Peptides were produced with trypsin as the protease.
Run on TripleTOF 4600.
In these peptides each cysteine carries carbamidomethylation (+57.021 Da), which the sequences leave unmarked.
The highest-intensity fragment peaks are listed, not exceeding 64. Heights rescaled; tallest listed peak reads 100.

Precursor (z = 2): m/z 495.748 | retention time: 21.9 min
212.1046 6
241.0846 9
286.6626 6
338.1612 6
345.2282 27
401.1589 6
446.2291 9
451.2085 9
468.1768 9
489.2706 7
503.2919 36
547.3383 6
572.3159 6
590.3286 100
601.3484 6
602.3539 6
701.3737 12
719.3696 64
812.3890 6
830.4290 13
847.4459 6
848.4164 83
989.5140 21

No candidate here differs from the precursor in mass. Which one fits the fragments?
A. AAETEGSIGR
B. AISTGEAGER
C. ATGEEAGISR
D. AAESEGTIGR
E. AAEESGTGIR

Candidate E.

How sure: 99%
Assigned peaks: y(3) 345.23, y(5) 503.29, y(6) 590.33, y(7) 719.37, y(8) 848.42, b(4) 401.16, y(6)-H2O 572.32, y(6)-H2O(2+) 286.66